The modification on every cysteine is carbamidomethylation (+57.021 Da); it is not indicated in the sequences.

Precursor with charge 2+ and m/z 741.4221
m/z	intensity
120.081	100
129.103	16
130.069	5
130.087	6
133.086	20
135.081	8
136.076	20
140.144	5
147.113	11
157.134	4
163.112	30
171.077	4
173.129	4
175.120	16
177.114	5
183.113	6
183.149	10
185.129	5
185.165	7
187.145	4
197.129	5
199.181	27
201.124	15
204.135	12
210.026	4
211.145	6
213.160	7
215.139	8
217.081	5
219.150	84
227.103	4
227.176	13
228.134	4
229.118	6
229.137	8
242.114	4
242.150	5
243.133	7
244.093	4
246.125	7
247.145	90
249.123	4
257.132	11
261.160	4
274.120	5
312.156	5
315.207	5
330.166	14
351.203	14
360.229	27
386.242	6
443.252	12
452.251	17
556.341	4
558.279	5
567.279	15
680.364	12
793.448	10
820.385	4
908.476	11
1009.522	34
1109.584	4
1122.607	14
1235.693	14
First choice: FVLITDILDTFGK
Confidence: 0.90
Could also be: none
Modified residues: none
Monoisotopic mass: 1480.8177 Da
Error: +8.0 ppm
Bonds covered: 11 of 12
Source protein: VPS35 endosomal protein-sorting factor-like (VPS35L, Q7Z3J2)
Residues: 231-243
Explained peaks:
120.081	immonium F
129.103	y1-H2O+
130.087	y1-NH3+
147.113	y1+
185.165	internal VL-CO
187.145	internal IT-CO
197.129	internal IT-H2O
199.181	internal LI-CO
201.124	internal DI-CO
204.135	y2+
213.160	internal VL
215.139	internal IT
217.081	internal TD
219.150	a2+
227.176	internal LI
229.118	internal DI
229.137	b2-H2O+
247.145	b2+
249.123	internal TF
312.156	internal ITD-H2O
330.166	internal ITD
351.203	y3+
360.229	b3+
443.252	internal LITD
452.251	y4+
567.279	y5+
680.364	y6+
793.448	y7+
908.476	y8+
1009.522	y9+
1122.607	y10+
1235.693	y11+

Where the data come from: The specimen is from Homo sapiens. Experimental condition: strain: Panc-1; material: pancreatic ductal adenocarcinoma cells; treatment: pull-down with bait Flag-PAI-1; extract: anti-Flag immunoprecipitate. Digestion: trypsin. Instrument = Q Exactive Plus; fragmentation = HCD.